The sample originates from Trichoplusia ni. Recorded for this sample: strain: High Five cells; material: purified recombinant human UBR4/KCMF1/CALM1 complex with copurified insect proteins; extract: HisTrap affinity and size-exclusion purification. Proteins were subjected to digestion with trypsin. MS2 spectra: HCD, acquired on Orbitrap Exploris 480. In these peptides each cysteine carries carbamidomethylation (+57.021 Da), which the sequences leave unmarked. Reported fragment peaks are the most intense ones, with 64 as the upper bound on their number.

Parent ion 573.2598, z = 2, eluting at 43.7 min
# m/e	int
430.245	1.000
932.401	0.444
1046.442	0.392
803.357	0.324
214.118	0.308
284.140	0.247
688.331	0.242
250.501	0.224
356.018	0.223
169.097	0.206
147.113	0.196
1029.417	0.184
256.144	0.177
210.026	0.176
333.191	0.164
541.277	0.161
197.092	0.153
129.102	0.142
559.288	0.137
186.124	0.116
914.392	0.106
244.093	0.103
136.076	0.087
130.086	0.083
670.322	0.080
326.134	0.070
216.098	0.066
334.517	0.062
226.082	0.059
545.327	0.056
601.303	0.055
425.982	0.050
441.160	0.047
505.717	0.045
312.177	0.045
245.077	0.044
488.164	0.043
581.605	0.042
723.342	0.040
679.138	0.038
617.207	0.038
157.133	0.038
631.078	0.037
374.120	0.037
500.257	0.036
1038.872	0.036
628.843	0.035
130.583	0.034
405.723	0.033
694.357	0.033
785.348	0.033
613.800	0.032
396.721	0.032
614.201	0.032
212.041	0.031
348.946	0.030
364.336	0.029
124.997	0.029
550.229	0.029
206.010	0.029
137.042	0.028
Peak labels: 147.113 (y1); 333.191 (y2); 430.245 (y3); 559.288 (y4); 688.331 (y5); 803.357 (y6); 932.401 (y7); 1046.442 (y8); 214.118 (b2); 129.102 (y1-H2O); 130.086 (y1-NH3); 541.277 (y4-H2O); 670.322 (y5-H2O); 785.348 (y6-H2O); 914.392 (y7-H2O); 1029.417 (y8-NH3); 197.092 (b2-NH3); 326.134 (b3-NH3); 441.160 (b4-NH3); 186.124 (a2); 216.098 (int. NE-CO); 226.082 (int. NE-H2O); 244.093 (int. NE); 245.077 (int. ED); 256.144 (int. PW-CO); 284.140 (int. PW); 374.120 (int. EDE); 488.164 (int. NEDE)
Ranked matches: {"VNEDEEPWK": 0.99}
Molecular formula: C50H72N12O19 | Theoretical neutral mass: 1144.5037 Da | Mass error: +1.2 ppm | Bonds covered: 8 of 8 | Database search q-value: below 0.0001 | Protein match: m7GpppN-mRNA hydrolase (LOC113493800, A0A7E5VH31)